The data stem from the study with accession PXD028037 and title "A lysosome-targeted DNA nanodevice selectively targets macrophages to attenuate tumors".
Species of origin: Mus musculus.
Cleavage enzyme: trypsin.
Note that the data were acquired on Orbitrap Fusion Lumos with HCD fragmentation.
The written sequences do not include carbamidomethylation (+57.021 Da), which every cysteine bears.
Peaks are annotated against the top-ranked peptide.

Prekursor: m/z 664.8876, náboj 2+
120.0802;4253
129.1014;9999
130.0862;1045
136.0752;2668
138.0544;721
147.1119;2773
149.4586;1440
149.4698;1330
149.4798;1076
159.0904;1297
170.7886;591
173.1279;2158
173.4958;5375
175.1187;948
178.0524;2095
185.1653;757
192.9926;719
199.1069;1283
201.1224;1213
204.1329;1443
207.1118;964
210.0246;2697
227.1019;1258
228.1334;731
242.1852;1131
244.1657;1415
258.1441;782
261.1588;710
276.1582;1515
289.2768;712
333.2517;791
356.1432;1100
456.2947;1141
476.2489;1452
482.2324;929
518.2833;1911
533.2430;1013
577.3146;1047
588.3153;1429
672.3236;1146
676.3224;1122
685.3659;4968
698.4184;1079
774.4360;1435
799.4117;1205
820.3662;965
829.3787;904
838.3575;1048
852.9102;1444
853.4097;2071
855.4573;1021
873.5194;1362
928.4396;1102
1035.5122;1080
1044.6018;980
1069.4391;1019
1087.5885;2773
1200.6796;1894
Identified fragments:
  129.1014 y1-H2O
  130.0862 y1-NH3
  147.1119 y1
  242.1852 b2
  258.1441 y2-H2O
  276.1582 y2
  518.2833 y4
  698.4184 b6
  1087.5885 y9
  1200.6796 y10
Candidates:
#1 KLDVEIILEEK (99%)
Molecular formula: C60H105N13O20; Calculated mass: 1327.7599 Da; Error: +0.6 ppm; Explained intensity: 26%; From protein: mRNA cap guanine-N(7) methyltransferase (Rnmt, Q9D0L8); Protein positions: 70-80; Observed mass: 1327.761 Da; Residues whose order the peaks leave open: D3-I6, L8-E9